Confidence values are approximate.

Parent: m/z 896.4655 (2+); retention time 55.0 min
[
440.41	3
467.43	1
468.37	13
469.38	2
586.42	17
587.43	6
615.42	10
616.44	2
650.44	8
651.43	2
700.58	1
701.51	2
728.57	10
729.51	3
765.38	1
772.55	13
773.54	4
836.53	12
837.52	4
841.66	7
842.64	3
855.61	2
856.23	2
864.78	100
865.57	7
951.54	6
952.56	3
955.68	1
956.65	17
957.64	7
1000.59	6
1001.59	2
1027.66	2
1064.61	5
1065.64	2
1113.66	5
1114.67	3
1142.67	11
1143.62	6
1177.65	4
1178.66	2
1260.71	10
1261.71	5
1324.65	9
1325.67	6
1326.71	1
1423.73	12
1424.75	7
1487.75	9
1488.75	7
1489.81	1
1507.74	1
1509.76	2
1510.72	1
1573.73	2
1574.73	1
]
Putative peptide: (+304.21)-YFLLDADM(+15.99)QSLR (0.99)
Chemical formula: C73[13C]7H126N19[15N]O24S
Precursor mass error: -0.9 ppm
Intensity explained: 45%
Bond coverage: 7 of 11
Protein: Phosphoinositide phospholipase C (Plcl2, F1M324)
Precursor neutral mass: 1790.916 Da
Order not fixed by the main ion series: M8-R12
Assignments:
- b5, 956.65
- b1, 468.37
- y7, 836.53
- b7, 1142.67
- b2, 615.42
- b3, 728.57
- y11, 1324.65
- b10-NH3, 1487.75
- y5, 650.44
- b5 isotope, 957.64
- b10-NH3 isotope, 1488.75
- b4, 841.66
- y8, 951.54
- y11 isotope, 1325.67
- b7 isotope, 1143.62
- y9, 1064.61
- y10, 1177.65
- y7 isotope, 837.52
- a1, 440.41
- b4 isotope, 842.64
- y8 isotope, 952.56
- b3 isotope, 729.51
- y9 isotope, 1065.64
- y5 isotope, 651.43
- y10 isotope, 1178.66
- b6, 1027.66
- b2 isotope, 616.44
- b1 isotope, 469.38
- a3, 700.58

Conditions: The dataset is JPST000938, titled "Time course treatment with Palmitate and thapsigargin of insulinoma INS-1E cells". The sample under study is from Rattus rattus. Experimental condition: material: INS-1E insulinoma cells; strain: INS-1E. Digestion protease: trypsin. The instrument in this experiment was LTQ Orbitrap Velos; ions were fragmented by CID. Fragments were measured at unit resolution, so match them within 0.5 m/z.